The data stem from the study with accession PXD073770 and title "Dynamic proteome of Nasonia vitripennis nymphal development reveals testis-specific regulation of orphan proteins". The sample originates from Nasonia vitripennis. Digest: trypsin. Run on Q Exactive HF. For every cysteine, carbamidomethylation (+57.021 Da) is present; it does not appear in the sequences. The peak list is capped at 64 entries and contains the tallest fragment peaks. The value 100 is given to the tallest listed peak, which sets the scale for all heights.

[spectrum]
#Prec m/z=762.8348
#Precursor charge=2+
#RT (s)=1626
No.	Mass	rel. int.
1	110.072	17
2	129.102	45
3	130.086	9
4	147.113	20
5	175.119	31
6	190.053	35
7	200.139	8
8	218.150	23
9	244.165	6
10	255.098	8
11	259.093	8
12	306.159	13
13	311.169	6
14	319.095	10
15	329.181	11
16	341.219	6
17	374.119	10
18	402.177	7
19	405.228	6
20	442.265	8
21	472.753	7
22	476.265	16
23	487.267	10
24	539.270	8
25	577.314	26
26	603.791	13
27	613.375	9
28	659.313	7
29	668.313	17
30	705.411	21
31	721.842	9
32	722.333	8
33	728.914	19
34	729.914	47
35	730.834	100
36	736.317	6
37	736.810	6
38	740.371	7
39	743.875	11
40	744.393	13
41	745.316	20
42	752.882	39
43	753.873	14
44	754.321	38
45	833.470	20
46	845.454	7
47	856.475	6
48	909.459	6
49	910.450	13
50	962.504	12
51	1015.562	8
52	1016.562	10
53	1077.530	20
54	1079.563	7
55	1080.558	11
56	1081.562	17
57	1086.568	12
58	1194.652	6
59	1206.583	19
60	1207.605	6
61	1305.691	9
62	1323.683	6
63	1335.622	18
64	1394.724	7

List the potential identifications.
[Acetyl]-M[Oxidation]EEDEQKTAVMR - 0.99

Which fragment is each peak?
m/z 175.119: y1
m/z 190.053: b1
m/z 255.098: b2-CH4SO
m/z 306.159: y2
m/z 319.095: b2
m/z 374.119: int. EED
m/z 405.228: y3
m/z 472.753: y8-H2O 2+
m/z 476.265: y4
m/z 539.270: y9 2+
m/z 577.314: y5
m/z 603.791: y10 2+
m/z 659.313: y11-H2O 2+
m/z 668.313: y11 2+
m/z 705.411: y6
m/z 730.834: parent-CH4SO 2+
m/z 754.321: parent-NH3 2+
m/z 833.470: y7
m/z 962.504: y8
m/z 1077.530: y9
m/z 1206.583: y10
m/z 1335.622: y11

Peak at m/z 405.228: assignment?
m/z 405.228, ion y3, the last 3 residues (VMR), charge 1+.